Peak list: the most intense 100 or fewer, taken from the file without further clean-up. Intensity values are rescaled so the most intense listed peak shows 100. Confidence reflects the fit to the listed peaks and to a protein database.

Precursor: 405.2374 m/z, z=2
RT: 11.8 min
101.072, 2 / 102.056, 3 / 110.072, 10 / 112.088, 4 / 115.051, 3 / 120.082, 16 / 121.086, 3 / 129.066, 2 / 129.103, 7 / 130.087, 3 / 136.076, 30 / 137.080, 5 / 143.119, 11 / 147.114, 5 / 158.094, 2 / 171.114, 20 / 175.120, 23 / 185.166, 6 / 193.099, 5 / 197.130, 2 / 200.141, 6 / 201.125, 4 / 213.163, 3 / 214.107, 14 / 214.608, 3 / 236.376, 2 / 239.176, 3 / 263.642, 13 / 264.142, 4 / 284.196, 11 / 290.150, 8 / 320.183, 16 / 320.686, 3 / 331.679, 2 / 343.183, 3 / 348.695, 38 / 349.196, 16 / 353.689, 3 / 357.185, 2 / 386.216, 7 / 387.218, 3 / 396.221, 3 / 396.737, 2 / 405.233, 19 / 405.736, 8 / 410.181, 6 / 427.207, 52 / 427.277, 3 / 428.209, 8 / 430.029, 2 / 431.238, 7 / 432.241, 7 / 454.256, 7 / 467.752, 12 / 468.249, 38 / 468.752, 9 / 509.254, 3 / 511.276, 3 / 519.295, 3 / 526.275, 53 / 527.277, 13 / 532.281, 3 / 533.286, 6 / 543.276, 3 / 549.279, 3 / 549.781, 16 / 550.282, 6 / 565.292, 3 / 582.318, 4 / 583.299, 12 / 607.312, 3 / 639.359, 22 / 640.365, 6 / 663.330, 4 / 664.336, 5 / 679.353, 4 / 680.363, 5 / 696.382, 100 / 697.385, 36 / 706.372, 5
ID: IGLVHDR
Certainty: confident, 99%
Formula: C35H60N12O10 | Precursor error: +5.8 ppm | Cleavages seen: 6 of 6 | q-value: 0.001 | Order taken from the database: none
Annotated peaks:
175.120 → y_1
290.150 → y_2
427.207 → y_3
526.275 → y_4
263.642 → y_4 2+
639.359 → y_5
320.183 → y_5 2+
696.382 → y_6
348.695 → y_6 2+
171.114 → b_2
284.196 → b_3
158.094 → y_1-NH3
410.181 → y_3-NH3
509.254 → y_4-NH3
679.353 → y_6-NH3
143.119 → a_2
185.166 → int(LV-CO)
213.163 → int(LV)
110.072 → H immonium
112.088 → R-NH3 immonium
264.142 → y_4 2+ M+1
320.686 → y_5 2+ M+1
349.196 → y_6 2+ M+1
428.209 → y_3 M+1
527.277 → y_4 M+1
640.365 → y_5 M+1
697.385 → y_6 M+1

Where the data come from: Sample conditions: material: cells; genotype: wild type; treatment: electron donor: methanol; dose: 20 mM; medium: sulfate basal medium with cobalt and vitamin B12; time: mid-exponential phase. Digested with trypsin. Measured on Orbitrap Exploris 480 (HCD).